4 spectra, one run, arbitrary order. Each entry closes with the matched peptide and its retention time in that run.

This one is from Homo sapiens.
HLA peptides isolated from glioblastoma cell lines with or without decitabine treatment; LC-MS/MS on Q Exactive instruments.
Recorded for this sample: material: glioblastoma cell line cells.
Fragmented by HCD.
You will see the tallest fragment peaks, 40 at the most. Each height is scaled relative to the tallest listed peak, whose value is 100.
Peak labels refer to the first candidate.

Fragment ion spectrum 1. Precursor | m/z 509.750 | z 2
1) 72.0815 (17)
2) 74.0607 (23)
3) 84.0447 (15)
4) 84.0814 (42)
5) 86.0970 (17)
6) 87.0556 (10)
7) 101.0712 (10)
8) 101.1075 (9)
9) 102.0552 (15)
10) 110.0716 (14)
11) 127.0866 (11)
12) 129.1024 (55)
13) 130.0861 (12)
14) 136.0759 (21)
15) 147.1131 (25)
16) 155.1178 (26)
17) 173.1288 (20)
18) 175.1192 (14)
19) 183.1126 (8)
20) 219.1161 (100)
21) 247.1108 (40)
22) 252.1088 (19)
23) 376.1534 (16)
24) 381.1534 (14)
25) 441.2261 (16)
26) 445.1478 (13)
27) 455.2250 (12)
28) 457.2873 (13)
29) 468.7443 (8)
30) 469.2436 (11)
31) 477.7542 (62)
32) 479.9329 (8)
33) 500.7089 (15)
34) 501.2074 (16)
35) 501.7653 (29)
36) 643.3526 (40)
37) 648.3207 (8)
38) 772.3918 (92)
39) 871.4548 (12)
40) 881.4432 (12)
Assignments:
mz,ion
147.11,y1
457.29,y4
643.35,y6
772.39,y7
871.45,y8
247.11,b2
376.15,b3
129.10,y1-H2O
130.09,y1-NH3
183.11,b2-CH4SO
219.12,a2
477.75,precursor-CH4SO^2+
72.08,imm. V
84.04,imm. E-H2O
84.08,imm. K-NH3
101.11,imm. K
102.06,imm. E
Top hit: M[Oxidation]VEADRPGK
Probability correct: 0.90
Eluted at 22.9 min

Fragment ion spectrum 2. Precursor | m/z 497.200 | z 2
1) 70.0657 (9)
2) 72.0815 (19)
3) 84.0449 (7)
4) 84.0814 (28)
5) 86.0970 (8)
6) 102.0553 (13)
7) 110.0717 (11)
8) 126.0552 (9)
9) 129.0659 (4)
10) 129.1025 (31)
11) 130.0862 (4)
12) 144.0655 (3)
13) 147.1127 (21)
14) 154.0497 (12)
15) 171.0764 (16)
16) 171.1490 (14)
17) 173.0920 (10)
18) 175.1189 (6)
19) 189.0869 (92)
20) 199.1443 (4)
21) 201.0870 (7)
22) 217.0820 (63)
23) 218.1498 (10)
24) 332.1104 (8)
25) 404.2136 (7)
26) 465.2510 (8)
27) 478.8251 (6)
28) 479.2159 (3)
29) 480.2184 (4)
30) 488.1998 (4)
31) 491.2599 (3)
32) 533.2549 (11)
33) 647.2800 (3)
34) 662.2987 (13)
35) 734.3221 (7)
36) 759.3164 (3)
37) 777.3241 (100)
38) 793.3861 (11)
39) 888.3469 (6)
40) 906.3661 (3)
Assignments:
mz,ion
147.11,y1
218.15,y2
404.21,y4
533.25,y5
662.30,y6
777.32,y7
906.37,y8
217.08,b2
332.11,b3
129.10,y1-H2O
130.09,y1-NH3
759.32,y7-H2O
189.09,a2
488.20,precursor-H2O^2+
84.04,imm. E-H2O
84.08,imm. K-NH3
102.06,imm. E
Top hit: SEDEEDAAK
Probability correct: 0.90
Eluted at 20.1 min

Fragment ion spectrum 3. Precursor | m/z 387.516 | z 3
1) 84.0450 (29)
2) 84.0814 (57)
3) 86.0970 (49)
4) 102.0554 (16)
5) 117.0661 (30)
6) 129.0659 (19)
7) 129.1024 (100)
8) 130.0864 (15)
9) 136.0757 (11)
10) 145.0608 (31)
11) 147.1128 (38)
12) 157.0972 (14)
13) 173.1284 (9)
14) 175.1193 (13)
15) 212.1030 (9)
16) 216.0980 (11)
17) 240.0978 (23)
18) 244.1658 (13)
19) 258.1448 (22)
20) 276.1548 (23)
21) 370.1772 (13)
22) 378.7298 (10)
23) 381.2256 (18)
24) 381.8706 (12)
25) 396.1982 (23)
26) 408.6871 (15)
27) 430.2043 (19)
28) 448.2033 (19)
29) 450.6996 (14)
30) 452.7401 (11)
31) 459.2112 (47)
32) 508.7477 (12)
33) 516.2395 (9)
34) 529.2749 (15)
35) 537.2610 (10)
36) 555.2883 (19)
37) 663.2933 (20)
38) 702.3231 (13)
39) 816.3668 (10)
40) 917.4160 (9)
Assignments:
mz,ion
147.11,y1
381.23,y3
555.29,y5
702.32,y6
816.37,y7
408.69,y7^2+
917.42,y8
508.75,y9^2+
537.26,y10^2+
145.06,b2
129.10,y1-H2O
130.09,y1-NH3
450.70,y8-NH3^2+
117.07,a2
258.14,int. GVT
84.08,imm. K-NH3
Top hit: SGVTNM[Oxidation]SSPHK
Probability correct: 0.99
Eluted at 19.4 min

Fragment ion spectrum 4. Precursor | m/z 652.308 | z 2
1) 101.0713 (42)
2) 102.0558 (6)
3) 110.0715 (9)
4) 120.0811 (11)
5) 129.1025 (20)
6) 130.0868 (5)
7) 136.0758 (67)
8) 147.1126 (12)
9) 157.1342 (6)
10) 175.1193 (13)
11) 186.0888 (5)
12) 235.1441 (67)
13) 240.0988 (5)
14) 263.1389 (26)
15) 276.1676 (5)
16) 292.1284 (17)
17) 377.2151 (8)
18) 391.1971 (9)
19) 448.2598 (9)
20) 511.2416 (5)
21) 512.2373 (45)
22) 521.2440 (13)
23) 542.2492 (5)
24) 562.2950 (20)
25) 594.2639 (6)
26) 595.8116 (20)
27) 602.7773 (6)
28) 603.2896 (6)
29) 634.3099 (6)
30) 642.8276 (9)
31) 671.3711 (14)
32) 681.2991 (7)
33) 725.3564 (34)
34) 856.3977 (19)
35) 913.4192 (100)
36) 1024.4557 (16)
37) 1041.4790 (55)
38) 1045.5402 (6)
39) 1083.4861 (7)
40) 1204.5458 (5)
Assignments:
mz,ion
175.12,y1
276.17,y2
377.22,y3
562.30,y5
725.36,y6
856.40,y7
913.42,y8
1041.48,y9
521.24,y9^2+
1204.55,y10
602.78,y10^2+
263.14,b2
391.20,b3
1024.46,y9-NH3
512.24,y9-H2O^2+
594.26,y10-NH3^2+
235.14,a2
186.09,int. QG
292.13,int. YQ
101.07,imm. Q
136.08,imm. Y
Top hit: VYQGMYNATTR
Probability correct: 0.99
Eluted at 61.4 min